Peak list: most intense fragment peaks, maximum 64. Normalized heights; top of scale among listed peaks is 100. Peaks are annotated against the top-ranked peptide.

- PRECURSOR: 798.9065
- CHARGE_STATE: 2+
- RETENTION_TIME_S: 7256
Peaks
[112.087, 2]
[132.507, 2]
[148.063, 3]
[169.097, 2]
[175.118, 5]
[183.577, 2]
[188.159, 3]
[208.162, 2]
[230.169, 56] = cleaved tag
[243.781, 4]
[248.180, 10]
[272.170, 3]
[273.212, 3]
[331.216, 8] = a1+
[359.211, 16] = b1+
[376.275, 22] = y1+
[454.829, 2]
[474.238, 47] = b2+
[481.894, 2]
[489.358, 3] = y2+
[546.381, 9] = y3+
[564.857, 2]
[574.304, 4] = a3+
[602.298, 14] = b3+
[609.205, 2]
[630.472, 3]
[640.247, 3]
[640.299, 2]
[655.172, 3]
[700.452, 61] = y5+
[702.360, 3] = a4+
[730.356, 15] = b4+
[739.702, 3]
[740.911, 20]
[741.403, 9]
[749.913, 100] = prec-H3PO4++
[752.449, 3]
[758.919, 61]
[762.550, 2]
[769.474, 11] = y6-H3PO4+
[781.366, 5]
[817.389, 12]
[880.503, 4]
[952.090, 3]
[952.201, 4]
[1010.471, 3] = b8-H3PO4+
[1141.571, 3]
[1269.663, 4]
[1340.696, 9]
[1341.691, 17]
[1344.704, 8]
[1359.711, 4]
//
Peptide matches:
* (tmt)-EDQQS(ph)PGGLK(tmt), 99%
Modified residues: a TMT 6/10/11-plex tag on the N-terminus, phosphorylation on S5 and a TMT 6/10/11-plex tag on K10 | Molecular formula: C59[13C]8H112N15[15N]2O25P | Backbone bonds with an ion: 8 of 9 | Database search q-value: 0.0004 | Measured neutral mass: 1595.798 Da | Order taken from the database: P6-G7

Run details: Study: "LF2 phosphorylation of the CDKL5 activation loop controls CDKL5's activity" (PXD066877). The sample analysed here came from Chlamydomonas reinhardtii. Recorded for this sample: method: TMT 6-plex, Q Exactive Plus. The peptides come from proteins digested with trypsin. Peptide fragmentation: HCD.